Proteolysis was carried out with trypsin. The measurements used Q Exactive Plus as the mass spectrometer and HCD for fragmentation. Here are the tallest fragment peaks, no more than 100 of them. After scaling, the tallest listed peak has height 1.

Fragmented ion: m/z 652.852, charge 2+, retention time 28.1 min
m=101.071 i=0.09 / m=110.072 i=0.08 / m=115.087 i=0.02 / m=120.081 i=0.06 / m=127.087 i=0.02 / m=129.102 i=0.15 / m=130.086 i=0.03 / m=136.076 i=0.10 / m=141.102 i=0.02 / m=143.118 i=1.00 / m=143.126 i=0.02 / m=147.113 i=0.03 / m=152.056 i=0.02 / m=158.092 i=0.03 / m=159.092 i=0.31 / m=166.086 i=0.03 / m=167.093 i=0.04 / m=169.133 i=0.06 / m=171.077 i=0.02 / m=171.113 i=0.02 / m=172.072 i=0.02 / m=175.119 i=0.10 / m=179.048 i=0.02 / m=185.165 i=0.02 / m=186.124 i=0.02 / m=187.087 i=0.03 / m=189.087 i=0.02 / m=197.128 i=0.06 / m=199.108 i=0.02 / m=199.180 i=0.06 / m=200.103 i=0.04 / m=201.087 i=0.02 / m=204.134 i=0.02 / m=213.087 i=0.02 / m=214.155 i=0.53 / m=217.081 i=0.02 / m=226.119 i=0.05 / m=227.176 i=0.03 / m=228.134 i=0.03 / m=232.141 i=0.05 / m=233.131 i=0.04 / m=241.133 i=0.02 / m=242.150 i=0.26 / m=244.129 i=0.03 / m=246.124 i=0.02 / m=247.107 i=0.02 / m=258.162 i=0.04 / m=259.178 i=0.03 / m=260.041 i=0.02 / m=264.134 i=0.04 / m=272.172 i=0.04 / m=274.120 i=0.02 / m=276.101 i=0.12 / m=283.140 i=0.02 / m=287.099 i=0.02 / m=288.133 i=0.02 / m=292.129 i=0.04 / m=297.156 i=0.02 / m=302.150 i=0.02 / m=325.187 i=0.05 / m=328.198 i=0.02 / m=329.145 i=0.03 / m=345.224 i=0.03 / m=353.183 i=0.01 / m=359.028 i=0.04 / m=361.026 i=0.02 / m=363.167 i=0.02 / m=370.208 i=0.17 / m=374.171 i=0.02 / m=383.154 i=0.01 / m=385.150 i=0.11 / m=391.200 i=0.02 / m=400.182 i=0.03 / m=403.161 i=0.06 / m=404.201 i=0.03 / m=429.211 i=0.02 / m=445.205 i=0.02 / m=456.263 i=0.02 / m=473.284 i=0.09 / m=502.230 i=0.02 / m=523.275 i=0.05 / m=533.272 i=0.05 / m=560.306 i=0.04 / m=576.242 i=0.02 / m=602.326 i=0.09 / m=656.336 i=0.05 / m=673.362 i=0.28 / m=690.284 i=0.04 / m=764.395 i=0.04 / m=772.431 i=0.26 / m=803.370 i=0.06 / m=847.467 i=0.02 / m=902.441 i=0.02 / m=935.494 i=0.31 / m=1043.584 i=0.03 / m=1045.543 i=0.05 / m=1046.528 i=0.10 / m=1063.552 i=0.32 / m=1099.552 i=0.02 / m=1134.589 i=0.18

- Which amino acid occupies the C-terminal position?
  That is arginine (R).

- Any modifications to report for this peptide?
  Yes, the following: carbamidomethylation on the N-terminus.

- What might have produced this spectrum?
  {"[Carbamidomethyl]-LAQYVAEQLGR": 0.85}

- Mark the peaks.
  Imm-Q 101.07 | Imm-Y 136.08 | a1 143.12 | y1-NH3 158.09 | b1 171.11 | y1 175.12 | internal-AQ 200.10 | internal-AE 201.09 | a2 214.16 | y2 232.14 | b2 242.15 | internal-QY-CO 264.13 | internal-QY 292.13 | y3-NH3 328.20 | internal-AEQ 329.15 | y3 345.22 | b3-NH3 353.18 | internal-AQY 363.17 | b3 370.21 | internal-QYV 391.20 | y4 473.28 | y9-H2O(2+) 523.28 | b4 533.27 | y5 602.33 | y6-NH3 656.34 | y6 673.36 | y7 772.43 | y8 935.49 | y9-H2O 1045.54 | y9-NH3 1046.53 | y9 1063.55 | y10 1134.59

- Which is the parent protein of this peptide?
  Methanol oxidation system protein MoxJ (A1353_08540, A0A177MKZ6, Methylomonas methanica), residues 50 to 60 (shared; other genes: 4).